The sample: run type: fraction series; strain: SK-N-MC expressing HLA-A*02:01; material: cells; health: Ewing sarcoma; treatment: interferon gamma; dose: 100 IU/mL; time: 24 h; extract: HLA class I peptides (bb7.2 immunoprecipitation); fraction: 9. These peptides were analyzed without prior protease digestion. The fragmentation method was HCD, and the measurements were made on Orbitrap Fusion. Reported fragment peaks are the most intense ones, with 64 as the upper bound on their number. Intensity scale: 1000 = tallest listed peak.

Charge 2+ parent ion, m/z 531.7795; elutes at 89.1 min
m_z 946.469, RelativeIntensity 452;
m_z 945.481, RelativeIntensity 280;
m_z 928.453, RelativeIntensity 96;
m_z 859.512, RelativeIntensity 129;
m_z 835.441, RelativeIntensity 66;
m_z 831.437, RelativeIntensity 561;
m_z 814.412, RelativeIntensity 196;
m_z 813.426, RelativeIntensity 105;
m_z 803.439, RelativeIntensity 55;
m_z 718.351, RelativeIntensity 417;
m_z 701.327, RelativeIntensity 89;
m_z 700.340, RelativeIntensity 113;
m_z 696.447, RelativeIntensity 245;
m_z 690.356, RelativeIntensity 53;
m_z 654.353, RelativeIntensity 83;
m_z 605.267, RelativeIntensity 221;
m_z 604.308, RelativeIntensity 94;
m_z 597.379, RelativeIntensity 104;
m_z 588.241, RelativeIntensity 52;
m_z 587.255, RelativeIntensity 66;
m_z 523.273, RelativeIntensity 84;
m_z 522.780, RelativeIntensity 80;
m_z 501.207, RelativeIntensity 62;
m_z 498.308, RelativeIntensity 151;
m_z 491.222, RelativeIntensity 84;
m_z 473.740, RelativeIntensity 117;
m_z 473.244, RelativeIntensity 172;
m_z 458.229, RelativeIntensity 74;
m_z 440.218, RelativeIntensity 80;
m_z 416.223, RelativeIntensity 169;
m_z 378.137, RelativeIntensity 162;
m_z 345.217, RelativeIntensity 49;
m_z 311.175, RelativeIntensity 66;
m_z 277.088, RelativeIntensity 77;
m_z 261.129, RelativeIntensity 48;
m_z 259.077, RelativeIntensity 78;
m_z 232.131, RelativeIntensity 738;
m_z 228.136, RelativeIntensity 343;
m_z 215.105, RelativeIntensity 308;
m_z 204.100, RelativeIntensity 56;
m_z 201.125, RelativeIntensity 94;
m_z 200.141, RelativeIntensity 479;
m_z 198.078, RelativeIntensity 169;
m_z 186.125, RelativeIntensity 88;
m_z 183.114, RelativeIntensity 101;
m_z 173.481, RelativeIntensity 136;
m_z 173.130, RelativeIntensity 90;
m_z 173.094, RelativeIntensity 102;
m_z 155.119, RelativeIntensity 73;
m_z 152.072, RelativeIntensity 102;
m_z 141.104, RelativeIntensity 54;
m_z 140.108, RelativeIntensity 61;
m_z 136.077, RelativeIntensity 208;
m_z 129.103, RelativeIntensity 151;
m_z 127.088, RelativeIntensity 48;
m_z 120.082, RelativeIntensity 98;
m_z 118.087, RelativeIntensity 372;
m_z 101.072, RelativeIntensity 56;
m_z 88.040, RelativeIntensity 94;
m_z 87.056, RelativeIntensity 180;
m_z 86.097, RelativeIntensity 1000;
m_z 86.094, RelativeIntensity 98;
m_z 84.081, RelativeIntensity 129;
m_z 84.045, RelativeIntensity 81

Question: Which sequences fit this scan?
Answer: NLTEM(+15.99)LLNV (high, 99%)

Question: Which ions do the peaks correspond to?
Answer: 84.045 [immonium E-H2O], 86.097 [immonium L/I], 87.056 [a1+], 118.087 [y1+], 200.141 [a2+], 215.105 [y2-NH3+], 228.136 [b2+], 232.131 [y2+], 259.077 [EM(+15.99)-H2O internal], 261.129 [M(+15.99)L internal], 277.088 [EM(+15.99) internal], 311.175 [b3-H2O+], 345.217 [y3+], 378.137 [TEM(+15.99) internal], 440.218 [b4-H2O+], 458.229 [b4+], 491.222 [LTEM(+15.99) internal], 522.780 [prec-H2O++], 523.273 [prec-NH3++], 587.255 [b5-H2O+], 588.241 [b5-NH3+], 605.267 [b5+], 654.353 [b6-CH4SO+], 690.356 [a6+], 700.340 [b6-H2O+], 701.327 [b6-NH3+], 718.351 [b6+], 803.439 [a7+], 813.426 [b7-H2O+], 814.412 [b7-NH3+], 831.437 [b7+], 928.453 [b8-NH3+], 945.481 [b8+]

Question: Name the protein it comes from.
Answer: Ras and Rab interactor 3 (RIN3, Q8TB24), residues 799 to 807.